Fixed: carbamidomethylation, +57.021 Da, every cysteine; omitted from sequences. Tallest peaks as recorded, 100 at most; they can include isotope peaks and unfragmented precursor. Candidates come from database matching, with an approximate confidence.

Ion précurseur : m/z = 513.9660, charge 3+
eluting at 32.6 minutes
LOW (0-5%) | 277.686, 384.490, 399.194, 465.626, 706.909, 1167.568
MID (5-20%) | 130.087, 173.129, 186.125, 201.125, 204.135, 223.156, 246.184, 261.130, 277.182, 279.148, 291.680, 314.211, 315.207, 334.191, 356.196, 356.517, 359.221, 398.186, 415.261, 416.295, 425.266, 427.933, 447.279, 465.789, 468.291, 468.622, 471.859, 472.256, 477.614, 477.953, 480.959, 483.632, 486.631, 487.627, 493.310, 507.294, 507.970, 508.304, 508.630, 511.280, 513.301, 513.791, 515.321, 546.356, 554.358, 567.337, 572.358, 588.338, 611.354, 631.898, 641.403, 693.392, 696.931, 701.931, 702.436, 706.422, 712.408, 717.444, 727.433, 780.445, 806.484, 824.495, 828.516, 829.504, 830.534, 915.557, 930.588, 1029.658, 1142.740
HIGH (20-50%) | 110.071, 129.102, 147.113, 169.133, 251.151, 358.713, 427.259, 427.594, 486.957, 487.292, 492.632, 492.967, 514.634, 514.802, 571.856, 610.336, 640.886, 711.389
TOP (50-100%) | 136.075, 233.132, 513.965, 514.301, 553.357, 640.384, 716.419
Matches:
* M[Oxidation]LHLVTLYHRLK (confidence 99%)
Modifications: oxidation on M1; Molecular formula: C71H118N20O16S; Monoisotopic mass: 1538.8755 Da; Intensity explained: 61%; Cleavages seen: 9 of 11; Protein: Nesprin-1 (SYNE1, Q8NF91); Position in protein: 4752-4763; Organism: Homo sapiens; Observed mass: 1538.876 Da
Identified fragments:
147.113,y1
416.295,y3
553.357,y4
277.182,y4++
716.419,y5
358.713,y5++
829.504,y6
571.856,y9++
640.384,y10++
427.259,y10+++
696.931,y11++
261.130,b2
398.186,b3
610.336,b5
711.389,b6
356.196,b6++
129.102,y1-H2O
130.087,y1-NH3
233.132,a2
492.632,parent-CH4SO+++
513.965,parent+++
173.129,internal VT-CO
201.125,internal VT
223.156,internal LH-CO
251.151,internal LH
110.071,imm(H)
136.075,imm(Y)
277.686,y4++ isotope
427.594,y10+++ isotope
492.967,parent-CH4SO+++ isotope
514.301,parent+++ isotope
514.634,parent+++ 2nd isotope
554.358,y4 isotope
572.358,y9++ isotope
640.886,y10++ isotope

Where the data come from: Organism(s): Homo sapiens. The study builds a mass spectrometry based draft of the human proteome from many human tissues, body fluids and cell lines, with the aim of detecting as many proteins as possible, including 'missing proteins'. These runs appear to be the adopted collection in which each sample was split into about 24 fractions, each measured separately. Protein cleavage by trypsin. Fragmentation method: HCD.